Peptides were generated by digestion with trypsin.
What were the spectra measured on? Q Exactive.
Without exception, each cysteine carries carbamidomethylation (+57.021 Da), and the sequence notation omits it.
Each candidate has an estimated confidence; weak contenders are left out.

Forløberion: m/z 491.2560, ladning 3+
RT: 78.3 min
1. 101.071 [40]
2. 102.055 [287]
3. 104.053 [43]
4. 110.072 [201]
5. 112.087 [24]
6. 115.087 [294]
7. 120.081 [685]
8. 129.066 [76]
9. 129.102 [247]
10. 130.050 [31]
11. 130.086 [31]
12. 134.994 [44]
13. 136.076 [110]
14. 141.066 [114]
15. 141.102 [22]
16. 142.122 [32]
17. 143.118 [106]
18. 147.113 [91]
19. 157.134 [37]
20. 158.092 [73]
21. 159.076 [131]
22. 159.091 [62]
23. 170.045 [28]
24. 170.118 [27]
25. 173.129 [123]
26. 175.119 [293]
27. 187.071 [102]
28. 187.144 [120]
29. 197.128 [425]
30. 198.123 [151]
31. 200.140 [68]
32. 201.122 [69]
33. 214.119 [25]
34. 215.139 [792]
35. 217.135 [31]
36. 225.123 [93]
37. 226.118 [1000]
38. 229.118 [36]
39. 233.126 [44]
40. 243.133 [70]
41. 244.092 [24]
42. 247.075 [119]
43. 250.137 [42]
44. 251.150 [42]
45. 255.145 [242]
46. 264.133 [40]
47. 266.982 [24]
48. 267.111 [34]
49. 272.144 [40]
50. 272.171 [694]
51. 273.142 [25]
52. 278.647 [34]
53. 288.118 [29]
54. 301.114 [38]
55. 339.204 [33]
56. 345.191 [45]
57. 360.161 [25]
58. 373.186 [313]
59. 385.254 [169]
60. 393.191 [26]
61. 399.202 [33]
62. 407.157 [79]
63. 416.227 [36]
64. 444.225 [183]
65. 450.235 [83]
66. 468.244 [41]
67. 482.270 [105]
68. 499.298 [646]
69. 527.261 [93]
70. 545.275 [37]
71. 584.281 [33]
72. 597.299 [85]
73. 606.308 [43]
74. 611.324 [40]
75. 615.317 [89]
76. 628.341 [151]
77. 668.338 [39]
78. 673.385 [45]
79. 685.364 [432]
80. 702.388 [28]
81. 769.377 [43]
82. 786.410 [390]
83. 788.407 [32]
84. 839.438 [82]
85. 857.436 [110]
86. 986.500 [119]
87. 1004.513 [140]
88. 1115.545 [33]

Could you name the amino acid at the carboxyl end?
That is arginine (R).

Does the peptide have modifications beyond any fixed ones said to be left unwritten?
No, there is none to report.

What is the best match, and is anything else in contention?
ELPQFATGENLPR
Certainty: 99%

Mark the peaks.
101.071  Imm-Q
102.055  a1
112.087  Imm-R-NH3
120.081  Imm-F
141.066  int. TG-H2O
158.092  y1-NH3
159.076  int. TG
175.119  y1
187.071  int. GE
198.123  int. PQ-CO
215.139  a2
225.123  b2-H2O
226.118  int. PQ
243.133  b2
244.092  int. EN
255.145  y2-NH3
272.171  y2
288.118  int. TGE
301.114  int. GEN
339.204  int. LPQ
373.186  int. PQF
385.254  y3
444.225  int. PQFA
450.235  b4-H2O
468.244  b4
482.270  y4-NH3
499.298  y4
545.275  int. PQFAT
597.299  b5-H2O
606.308  y11-H2O^2
615.317  b5
628.341  y5
668.338  b6-H2O
685.364  y6
786.410  y7
839.438  y8-H2O
986.500  y9-H2O
1004.513  y9
1115.545  y10-NH3